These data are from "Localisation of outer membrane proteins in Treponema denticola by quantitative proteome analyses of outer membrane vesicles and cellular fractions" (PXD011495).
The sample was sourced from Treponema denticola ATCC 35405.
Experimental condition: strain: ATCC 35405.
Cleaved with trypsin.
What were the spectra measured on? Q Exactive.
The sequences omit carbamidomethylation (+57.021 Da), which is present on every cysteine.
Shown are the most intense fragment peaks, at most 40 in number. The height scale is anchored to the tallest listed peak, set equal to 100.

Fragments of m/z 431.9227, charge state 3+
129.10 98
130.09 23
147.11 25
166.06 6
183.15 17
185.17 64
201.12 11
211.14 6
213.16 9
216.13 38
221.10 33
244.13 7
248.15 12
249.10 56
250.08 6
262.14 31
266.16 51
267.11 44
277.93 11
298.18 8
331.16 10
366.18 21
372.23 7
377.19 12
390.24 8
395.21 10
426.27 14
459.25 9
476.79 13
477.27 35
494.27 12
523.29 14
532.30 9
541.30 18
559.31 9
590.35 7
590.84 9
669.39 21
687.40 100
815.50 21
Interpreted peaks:
147.11	y1
262.14	y2
390.24	y3
477.27	y4
590.35	y5
687.40	y6
815.50	y7
476.79	y8^2
590.84	y10^2
213.16	b2
129.10	y1-H2O
130.09	y1-NH3
244.13	y2-H2O
372.23	y3-H2O
459.25	y4-H2O
669.39	y6-H2O
532.30	y9-H2O^2
185.17	a2
183.15	internal PI-CO
201.12	internal IS
211.14	internal PI
216.13	internal SK
249.10	internal EH-H2O
266.16	internal HK
267.11	internal EH
298.18	internal PIS
331.16	internal SKD
366.18	internal VEH
377.19	internal EHK-H2O
395.21	internal EHK
426.27	internal KPIS
494.27	internal VEHK
541.30	internal PISKD
Potential peptides:
1. IVEHKPISKDK - 0.99
Modifications: none
Precursor error: +0.8 ppm
Protein: Small ribosomal subunit protein uS17 (rpsQ, Q73PM3)
Species: Treponema denticola
Measured neutral mass: 1292.746 Da